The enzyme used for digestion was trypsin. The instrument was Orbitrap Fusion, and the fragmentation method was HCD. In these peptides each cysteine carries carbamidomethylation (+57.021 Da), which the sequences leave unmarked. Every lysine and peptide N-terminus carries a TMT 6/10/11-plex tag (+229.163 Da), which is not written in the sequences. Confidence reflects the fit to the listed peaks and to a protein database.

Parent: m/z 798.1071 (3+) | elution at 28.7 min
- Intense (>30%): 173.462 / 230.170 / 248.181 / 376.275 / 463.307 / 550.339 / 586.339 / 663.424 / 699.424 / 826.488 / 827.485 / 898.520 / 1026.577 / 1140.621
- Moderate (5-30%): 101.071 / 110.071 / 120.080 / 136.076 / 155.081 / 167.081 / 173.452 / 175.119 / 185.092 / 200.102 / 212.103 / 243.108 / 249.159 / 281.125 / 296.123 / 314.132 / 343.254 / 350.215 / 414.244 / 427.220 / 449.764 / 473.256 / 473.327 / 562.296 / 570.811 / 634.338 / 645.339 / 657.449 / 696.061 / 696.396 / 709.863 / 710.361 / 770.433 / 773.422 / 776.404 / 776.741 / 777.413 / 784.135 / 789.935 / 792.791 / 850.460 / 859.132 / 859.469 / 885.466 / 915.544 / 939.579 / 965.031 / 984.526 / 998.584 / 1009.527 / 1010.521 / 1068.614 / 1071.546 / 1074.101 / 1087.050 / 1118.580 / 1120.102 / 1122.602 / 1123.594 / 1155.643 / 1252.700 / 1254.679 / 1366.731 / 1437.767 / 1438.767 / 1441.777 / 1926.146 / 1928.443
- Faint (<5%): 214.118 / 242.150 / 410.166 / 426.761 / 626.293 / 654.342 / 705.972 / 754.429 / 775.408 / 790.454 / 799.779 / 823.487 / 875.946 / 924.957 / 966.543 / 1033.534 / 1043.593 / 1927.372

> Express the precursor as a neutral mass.
2391.299 Da, i.e. (m/z − 1.00728) × 3.

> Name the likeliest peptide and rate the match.
NELLQAQNPSELYLSSK (0.99)

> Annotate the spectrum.
y1+ +K	376.275
y2+ +S	463.307
y3+ +S	550.339
y4+ +L	663.424
y5+ +Y	826.488
y6+ +L	939.579
y7+ +E	1068.614
y8+ +S	1155.643
y9+ +P	1252.700
y10+ +N	1366.731
b2+ +NE	473.256
b3+ +L	586.339
b4+ +L	699.424
b5+ +Q	827.485
b6+ +A	898.520
b7+ +Q	1026.577
b8+ +N	1140.621
b8-H2O+	1122.602
b8-NH3+	1123.594
a7+	998.584
int(PS-H2O)	167.081
int(PS)	185.092
int(QA)	200.102
int(NP)	212.103
int(LQ)	242.150
int(QN)	243.108
int(PSE-H2O)	296.123
int(PSE)	314.132
int(PSEL)	427.220
imm Q	101.071
imm Y	136.076
intact tag	230.170

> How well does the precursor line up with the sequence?
A theoretical m/z of 798.1090 puts the error at -2.4 ppm.